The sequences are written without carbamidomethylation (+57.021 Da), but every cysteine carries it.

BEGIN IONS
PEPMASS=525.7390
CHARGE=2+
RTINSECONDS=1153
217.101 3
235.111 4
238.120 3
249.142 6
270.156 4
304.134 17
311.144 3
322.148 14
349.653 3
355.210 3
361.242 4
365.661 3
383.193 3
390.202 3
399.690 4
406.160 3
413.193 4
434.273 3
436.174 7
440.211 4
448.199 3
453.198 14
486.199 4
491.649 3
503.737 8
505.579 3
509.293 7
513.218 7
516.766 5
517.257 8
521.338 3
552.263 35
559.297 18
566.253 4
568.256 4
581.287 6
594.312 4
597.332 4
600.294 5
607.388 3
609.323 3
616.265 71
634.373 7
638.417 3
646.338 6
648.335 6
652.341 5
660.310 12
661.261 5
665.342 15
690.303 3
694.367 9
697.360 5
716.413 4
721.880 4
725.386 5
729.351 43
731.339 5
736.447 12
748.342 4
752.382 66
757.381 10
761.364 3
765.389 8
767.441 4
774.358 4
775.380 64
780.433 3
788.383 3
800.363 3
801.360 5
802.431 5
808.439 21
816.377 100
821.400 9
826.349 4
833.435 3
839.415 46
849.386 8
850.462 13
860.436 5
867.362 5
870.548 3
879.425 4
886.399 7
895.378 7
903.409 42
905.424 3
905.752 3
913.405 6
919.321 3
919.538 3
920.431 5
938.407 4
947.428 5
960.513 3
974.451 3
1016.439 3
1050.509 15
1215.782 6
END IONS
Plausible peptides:
- FSSLYMM(+15.99)R 50%
- FSSLYM(+15.99)MR 45%
The site of the modification is ambiguous.
Neutral mass: 1049.463 Da
Peak assignments under the best match: b2-H2O = 217.101, b2 = 235.111, b3-H2O = 304.134, y2 = 322.148, y6-H2O 2+ = 399.690, y3-NH3 = 436.174, y3 = 453.198, y4-CH4SO = 552.263, y4 = 616.265, y5 = 729.351, y6-CH4SO = 752.382, y6 = 816.377, y7-CH4SO = 839.415, y7-NH3 = 886.399, y7 = 903.409

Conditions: Species of origin: Phytophthora nicotianae. Experimental condition: material: zoospore flagella membrane fraction; time: zoospore stage; medium: V8 liquid medium, then 2% water agar for 7 days, zoospores released in water; extract: membrane-enriched (Mem-PER), SDS-PAGE gel band in-gel tryptic digest. Proteins were proteolysed with trypsin. MS used: timsTOF Pro.